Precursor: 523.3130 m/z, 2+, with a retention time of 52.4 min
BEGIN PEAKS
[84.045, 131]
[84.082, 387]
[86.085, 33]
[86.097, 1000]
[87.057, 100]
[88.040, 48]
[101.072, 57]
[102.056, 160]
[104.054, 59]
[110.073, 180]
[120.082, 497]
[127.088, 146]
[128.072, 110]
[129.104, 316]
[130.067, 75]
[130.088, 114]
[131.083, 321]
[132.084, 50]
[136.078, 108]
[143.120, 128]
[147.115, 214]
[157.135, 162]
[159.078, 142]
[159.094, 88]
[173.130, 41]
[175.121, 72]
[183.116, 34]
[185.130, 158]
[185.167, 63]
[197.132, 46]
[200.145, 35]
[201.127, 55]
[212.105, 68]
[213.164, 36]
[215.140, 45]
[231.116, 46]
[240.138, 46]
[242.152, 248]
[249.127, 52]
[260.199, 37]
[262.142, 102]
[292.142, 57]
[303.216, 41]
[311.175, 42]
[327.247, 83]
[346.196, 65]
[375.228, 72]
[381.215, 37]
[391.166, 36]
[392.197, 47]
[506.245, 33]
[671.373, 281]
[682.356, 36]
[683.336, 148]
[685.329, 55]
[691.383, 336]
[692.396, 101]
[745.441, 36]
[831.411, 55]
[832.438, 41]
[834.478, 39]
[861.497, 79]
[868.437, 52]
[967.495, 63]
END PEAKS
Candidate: ALGIPAAASFK (99%)
Mods: none
Chemical formula: C49H80N12O13
Precursor error: +14.0 ppm
Intensity explained: 48%
From protein: Bifunctional purine biosynthesis protein ATIC (ATIC, P31939)
Protein's organism: Homo sapiens
Observed mass: 1044.611 Da
Order not shown by the fragments: A1-L2, P5-A8, S9-F10
Peak assignments:
immonium L/I 86.097
immonium F 120.082
immonium K-17 84.082
y7 691.383
y1-18 129.104
b3 242.152
y1 147.115
a2 157.135
b2 185.130
y1-17 130.088
y9 861.497
y7^2 346.196
internal-PAA 240.138
internal-PAAA 311.175
y3 381.215

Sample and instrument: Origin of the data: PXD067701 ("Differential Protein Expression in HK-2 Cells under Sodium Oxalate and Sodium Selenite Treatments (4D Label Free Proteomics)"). Sample species: Homo sapiens. The sample: strain: HK-2; material: cells. Digest: trypsin. The spectra come from Q Exactive, and fragmentation was by HCD.